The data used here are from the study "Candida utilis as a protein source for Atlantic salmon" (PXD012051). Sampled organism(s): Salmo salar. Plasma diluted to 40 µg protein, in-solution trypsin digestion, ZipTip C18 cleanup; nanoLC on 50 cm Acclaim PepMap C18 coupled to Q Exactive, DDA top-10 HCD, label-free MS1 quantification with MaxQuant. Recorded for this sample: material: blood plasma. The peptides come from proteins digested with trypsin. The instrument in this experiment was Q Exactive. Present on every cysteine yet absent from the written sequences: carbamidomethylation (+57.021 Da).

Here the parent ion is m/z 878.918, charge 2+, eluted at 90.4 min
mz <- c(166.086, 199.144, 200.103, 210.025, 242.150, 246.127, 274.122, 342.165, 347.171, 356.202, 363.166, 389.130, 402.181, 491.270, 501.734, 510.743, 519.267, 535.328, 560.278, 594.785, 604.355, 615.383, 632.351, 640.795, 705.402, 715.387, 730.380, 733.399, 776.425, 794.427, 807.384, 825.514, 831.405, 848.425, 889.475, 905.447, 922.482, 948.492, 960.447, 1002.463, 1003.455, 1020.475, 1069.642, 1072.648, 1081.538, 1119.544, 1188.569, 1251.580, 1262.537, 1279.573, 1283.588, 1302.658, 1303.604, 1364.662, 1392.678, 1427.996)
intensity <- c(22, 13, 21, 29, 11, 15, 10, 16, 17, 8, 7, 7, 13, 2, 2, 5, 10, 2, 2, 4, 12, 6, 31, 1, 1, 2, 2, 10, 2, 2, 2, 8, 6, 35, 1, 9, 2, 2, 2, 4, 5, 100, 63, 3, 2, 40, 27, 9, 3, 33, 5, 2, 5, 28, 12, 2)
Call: RAQYITDGDVCIQAF
Conf.: 99%
Modified residues: only the fixed ones | Monoisotopic mass: 1755.8250 Da | Share of listed intensity explained: 65% | Cleavages seen: 10 of 14 | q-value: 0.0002 | Measured neutral mass: 1755.821 Da | Specificity: one end was not made by the enzyme | Order not fixed by the main ion series: R1-Q3, I12-A14
Fragment assignments: y1 (166.086) | internal AQ (200.103) | internal IQ (242.150) | internal CI-CO (246.127) | internal CI (274.122) | y3-H2O (347.171) | b3 (356.202) | internal AQY (363.166) | internal TDGD (389.130) | internal CIQ (402.181) | a4 (491.270) | b9-H2O²⁺ (501.734) | b9²⁺ (510.743) | b4 (519.267) | b10²⁺ (560.278) | a5 (604.355) | b5 (632.351) | a6 (705.402) | b6-H2O (715.387) | b6 (733.399) | b7-NH3 (831.405) | b7 (848.425) | b8 (905.447) | b9-H2O (1002.463) | b9-NH3 (1003.455) | b9 (1020.475) | b10 (1119.544) | a11 (1251.580) | b11-NH3 (1262.537) | b11 (1279.573)